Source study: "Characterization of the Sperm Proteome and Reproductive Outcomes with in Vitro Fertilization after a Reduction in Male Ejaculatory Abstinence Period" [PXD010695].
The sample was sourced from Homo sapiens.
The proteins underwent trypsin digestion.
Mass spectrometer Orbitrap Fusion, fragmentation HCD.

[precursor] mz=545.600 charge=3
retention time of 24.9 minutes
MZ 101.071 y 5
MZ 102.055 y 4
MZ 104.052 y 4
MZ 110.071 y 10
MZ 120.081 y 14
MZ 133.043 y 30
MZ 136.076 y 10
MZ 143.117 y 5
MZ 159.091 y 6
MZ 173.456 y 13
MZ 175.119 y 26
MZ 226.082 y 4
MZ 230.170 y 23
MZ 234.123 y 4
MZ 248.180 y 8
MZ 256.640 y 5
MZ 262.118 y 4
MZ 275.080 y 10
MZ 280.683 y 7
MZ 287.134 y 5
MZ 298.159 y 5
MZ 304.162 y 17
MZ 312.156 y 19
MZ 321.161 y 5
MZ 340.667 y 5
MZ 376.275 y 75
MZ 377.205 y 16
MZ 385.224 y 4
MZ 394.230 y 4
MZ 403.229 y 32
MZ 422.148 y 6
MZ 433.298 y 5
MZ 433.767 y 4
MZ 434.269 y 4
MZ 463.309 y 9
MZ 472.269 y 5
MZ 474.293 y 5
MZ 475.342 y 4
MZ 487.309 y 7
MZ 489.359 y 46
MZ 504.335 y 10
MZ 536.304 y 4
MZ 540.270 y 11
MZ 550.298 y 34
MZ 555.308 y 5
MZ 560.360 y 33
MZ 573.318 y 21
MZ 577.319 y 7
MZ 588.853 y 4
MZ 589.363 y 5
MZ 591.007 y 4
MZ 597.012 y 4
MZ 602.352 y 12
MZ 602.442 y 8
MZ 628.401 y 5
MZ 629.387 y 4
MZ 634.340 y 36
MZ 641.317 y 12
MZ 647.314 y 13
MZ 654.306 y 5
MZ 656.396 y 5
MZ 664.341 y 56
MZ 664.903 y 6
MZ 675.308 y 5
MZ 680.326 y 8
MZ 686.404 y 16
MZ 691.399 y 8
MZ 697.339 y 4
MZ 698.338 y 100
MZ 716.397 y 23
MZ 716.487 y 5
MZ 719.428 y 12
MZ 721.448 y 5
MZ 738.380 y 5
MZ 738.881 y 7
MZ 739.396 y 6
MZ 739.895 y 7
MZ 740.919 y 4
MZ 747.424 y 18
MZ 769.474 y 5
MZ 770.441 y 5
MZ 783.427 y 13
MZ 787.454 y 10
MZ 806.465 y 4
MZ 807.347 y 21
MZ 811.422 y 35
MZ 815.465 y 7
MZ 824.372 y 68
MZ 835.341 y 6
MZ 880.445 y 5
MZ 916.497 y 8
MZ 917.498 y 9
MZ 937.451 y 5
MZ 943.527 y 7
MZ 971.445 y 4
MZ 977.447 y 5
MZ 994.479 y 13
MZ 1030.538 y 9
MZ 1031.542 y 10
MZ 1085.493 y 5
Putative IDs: {"[+229.1629]-M[+15.9949]YTGLC[+57.0215]NFVER": "99%"}
Molecular formula: C68[13C]4H112N17[15N]O21S2 | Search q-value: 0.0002 | Protein match: Metalloproteinase inhibitor 3 (TIMP3, P35625) | Species: Homo sapiens | Observed mass: 1633.778 Da | Order not fixed by the main ion series: none
Annotation:
| m/z | ion |
|---|---|
| 102.055 | Imm-E |
| 104.052 | Imm-M |
| 120.081 | Imm-F |
| 133.043 | Imm-C(cam) |
| 136.076 | Imm-Y |
| 175.119 | y1 |
| 230.170 | cleaved tag |
| 234.123 | int(NF-28) |
| 262.118 | int(NF) |
| 275.080 | int(C[+57.0215]N) |
| 287.134 | y2-17 |
| 304.162 | y2 |
| 377.205 | b1 |
| 403.229 | y3 |
| 422.148 | int(C[+57.0215]NF) |
| 540.270 | b2 |
| 550.298 | y4 |
| 577.319 | b3-64 |
| 634.340 | b4-64 |
| 641.317 | b3 |
| 647.314 | y5-17 |
| 664.341 | y5 |
| 680.326 | b4-18 |
| 698.338 | b4 |
| 747.424 | b5-64 |
| 783.427 | a5 |
| 807.347 | y6-17 |
| 811.422 | b5 |
| 824.372 | y6 |
| 937.451 | y7 |
| 971.445 | b6 |
| 977.447 | y8-17 |
| 994.479 | y8 |
| 1085.493 | b7 |
Likely co-fragmented peptide: [+229.1629]-MLQNVQMPSK[+229.1629]/3 at m/z 545.31, with y1 376.275, y2 463.309, b2 474.293, y3 560.360, b3 602.352, y4 691.399, b4 716.397, b5 815.465, b6 943.527